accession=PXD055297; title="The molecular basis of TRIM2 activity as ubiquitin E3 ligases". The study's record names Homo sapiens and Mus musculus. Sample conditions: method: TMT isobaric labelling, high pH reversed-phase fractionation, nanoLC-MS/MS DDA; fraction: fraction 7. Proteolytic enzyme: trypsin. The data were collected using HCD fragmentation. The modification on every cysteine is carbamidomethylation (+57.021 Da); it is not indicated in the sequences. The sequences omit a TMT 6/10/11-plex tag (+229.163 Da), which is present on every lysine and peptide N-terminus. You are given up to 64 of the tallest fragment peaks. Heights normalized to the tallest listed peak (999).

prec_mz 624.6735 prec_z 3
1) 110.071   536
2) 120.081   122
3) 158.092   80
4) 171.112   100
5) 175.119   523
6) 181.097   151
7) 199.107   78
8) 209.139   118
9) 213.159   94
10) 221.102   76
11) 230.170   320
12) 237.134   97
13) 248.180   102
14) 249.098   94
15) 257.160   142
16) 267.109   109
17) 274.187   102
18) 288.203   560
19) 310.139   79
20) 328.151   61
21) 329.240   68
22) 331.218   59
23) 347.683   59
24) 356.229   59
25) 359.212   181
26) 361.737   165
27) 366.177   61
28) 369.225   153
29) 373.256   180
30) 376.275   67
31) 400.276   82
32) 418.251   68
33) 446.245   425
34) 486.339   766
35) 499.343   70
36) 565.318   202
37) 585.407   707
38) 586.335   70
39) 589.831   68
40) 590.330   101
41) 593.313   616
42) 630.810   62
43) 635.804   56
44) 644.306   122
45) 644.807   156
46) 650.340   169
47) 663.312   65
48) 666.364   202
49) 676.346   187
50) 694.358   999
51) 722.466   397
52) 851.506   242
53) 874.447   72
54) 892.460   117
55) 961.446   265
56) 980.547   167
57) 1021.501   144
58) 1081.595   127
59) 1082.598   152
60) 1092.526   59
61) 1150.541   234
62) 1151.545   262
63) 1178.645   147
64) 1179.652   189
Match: ESFTPTEEHVLVVR (confidence 0.99)
Chemical formula: C81[13C]4H135N20[15N]O26
Error: -0.3 ppm
Share of listed intensity explained: 83%
Bond coverage: 13 of 13
Precursor neutral mass: 1870.999 Da
Residues whose order the peaks leave open: none
Assignments: 175.119 = y1; 274.187 = y2; 373.256 = y3; 486.339 = y4; 585.407 = y5; 722.466 = y6; 361.737 = y6^2+; 851.506 = y7; 980.547 = y8; 1081.595 = y9; 1178.645 = y10; 589.831 = y10^2+; 359.212 = b1; 446.245 = b2; 593.313 = b3; 694.358 = b4; 892.460 = b6; 1021.501 = b7; 1150.541 = b8; 644.306 = b9^2+; 158.092 = y1-NH3; 257.160 = y2-NH3; 356.229 = y3-NH3; 676.346 = b4-H2O; 874.447 = b6-H2O; 331.218 = a1; 418.251 = a2; 565.318 = a3; 666.364 = a4; 171.112 = TP-CO internal; 181.097 = TP-H2O internal; 199.107 = TP internal; 209.139 = HV-CO internal; 213.159 = VL internal; 237.134 = HV internal; 249.098 = EH-H2O internal; 267.109 = EH internal; 310.139 = PTE-H2O internal; 328.151 = PTE internal; 366.177 = EHV internal; 110.071 = immonium H; 120.081 = immonium F; 230.170 = whole tag; 644.807 = b9^2+ isotope; 1082.598 = y9 isotope; 1151.545 = b8 isotope; 1179.652 = y10 isotope